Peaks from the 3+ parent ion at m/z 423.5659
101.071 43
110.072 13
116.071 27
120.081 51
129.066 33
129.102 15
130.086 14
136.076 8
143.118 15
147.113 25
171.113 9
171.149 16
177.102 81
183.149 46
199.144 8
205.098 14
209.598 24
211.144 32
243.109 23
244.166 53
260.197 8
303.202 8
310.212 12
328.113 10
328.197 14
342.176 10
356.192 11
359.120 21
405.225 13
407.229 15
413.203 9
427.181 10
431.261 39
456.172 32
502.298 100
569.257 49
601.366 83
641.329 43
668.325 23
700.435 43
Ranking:
  GADDPIVVAGNIK, probability 99%
Elemental formula: C55H93N15O19 | Calculated mass: 1267.6772 Da | Mass error: -1.1 ppm | Cleavages seen: 9 of 12 | Protein: Uncharacterized protein sll1783 (sll1783, P73602) | Precursor neutral mass: 1267.676 Da | Order not fixed by the main ion series: G1-A2, G10-N11
Assigned peaks: {"147.113": "y1 +K", "260.197": "y2 +I", "431.261": "y4 +GN", "502.298": "y5 +A", "601.366": "y6 +V", "700.435": "y7 +V", "129.066": "b2 +GA", "359.120": "b4 +DD", "456.172": "b5 +P", "569.257": "b6 +I", "668.325": "b7 +V", "129.102": "y1-H2O", "130.086": "y1-NH3", "101.071": "a2", "143.118": "VA-CO internal", "171.113": "VA internal", "171.149": "VV-CO internal", "183.149": "PI-CO internal", "199.144": "VV internal", "211.144": "PI internal", "243.109": "AGN internal", "310.212": "PIV internal", "328.113": "DDP internal", "342.176": "VAGN internal", "356.192": "AGNI internal"}

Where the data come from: Sample organism: Synechocystis sp. PCC 6803 substr. GT-I. Conditions of this sample: strain: PCC 6803 substrain GT-I; material: cells; medium: BG-11; setting: turbidostat photobioreactor, artificial day-night light regime, 7% CO2. Proteins were proteolysed with trypsin. Tandem mass spectra were obtained on Q Exactive HF by means of HCD fragmentation.